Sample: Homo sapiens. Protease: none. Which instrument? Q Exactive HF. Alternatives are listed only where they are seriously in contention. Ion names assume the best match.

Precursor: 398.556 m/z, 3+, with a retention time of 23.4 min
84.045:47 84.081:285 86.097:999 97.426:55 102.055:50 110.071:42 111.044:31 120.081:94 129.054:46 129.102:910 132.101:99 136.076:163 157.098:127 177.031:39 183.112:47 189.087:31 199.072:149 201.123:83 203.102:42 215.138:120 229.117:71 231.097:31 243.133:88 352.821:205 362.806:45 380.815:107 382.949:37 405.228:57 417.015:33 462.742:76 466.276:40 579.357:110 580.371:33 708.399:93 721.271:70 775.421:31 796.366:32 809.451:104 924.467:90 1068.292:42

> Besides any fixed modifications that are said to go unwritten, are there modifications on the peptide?
No, none.

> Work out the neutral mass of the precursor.
M = (m/z − 1.00728) × 3 = 1192.646 Da.

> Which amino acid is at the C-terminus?
That is lysine (K).

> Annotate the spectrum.
E-18 immonium (84.045), K-17 immonium (84.081), L/I immonium (86.097), E immonium (102.055), a2 (129.102), Y immonium (136.076), b2 (157.098), int. LD-28 (201.123), int. TE-28 (203.102), int. EL-28 (215.138), int. LD (229.117), int. TE (231.097), int. EL (243.133), y6^2 (405.228), y7^2 (462.742), y3 (466.276), y4 (579.357), y5 (708.399), y6 (809.451), y7 (924.467)

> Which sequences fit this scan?
GVLDTELRYK [0.99]

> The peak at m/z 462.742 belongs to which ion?
Ion y7^2 is the peak at m/z 462.742: the last 7 residues (DTELRYK), charge 2+.

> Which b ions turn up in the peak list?
b2.

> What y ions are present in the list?
y3, y4, y5, y6 and y7.

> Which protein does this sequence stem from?
Protein SON (SON, P18583), residues 71 to 80.